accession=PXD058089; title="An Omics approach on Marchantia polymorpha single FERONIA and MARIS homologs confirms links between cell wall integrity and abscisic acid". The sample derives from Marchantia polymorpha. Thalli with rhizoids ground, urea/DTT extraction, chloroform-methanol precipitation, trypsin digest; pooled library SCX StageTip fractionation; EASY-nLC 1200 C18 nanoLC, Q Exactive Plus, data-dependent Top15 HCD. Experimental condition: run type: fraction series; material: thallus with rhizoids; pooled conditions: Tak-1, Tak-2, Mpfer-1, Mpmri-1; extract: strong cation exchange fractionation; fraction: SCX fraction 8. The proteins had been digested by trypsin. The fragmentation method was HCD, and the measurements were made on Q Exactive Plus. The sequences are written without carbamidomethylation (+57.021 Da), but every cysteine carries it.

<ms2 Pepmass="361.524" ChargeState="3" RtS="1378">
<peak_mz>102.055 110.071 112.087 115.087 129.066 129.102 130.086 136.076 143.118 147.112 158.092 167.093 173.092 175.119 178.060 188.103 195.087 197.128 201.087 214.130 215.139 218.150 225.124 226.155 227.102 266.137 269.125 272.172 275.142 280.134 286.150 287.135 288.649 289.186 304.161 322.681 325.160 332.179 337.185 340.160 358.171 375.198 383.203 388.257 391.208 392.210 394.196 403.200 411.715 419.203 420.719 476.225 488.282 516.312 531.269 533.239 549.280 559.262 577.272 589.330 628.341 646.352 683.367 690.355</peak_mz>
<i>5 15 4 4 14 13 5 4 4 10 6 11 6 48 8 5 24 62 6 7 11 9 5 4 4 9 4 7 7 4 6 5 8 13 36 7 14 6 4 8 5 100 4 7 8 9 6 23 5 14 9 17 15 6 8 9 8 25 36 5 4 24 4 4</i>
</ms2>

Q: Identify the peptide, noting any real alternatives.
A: EIGHGTLAER
Estimated confidence: 0.99

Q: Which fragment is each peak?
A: 102.055 [a1]; 110.071 [imm. H]; 112.087 [imm. R-NH3]; 158.092 [y1-NH3]; 167.093 [internal-GH-CO]; 173.092 [internal-AE-CO]; 175.119 [y1]; 188.103 [y3++]; 195.087 [internal-GH]; 201.087 [internal-AE]; 215.139 [a2]; 225.124 [b2-H2O]; 286.150 [y2-H2O]; 287.135 [y2-NH3]; 304.161 [y2]; 358.171 [y3-NH3]; 375.198 [y3]; 383.203 [y7-H2O++]; 392.210 [y7++]; 411.715 [y8-H2O++]; 419.203 [b4-H2O]; 420.719 [y8++]; 476.225 [b5-H2O]; 488.282 [y4]; 577.272 [b6-H2O]; 589.330 [y5]; 628.341 [y6-H2O]; 646.352 [y6]; 690.355 [b7-H2O]

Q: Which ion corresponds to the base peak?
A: m/z 375.198 = y3; the last 3 residues (AER), charge 1+.

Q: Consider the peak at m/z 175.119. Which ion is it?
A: Assignment for m/z 175.119: y1, i.e. the last residue (R), charge 1+.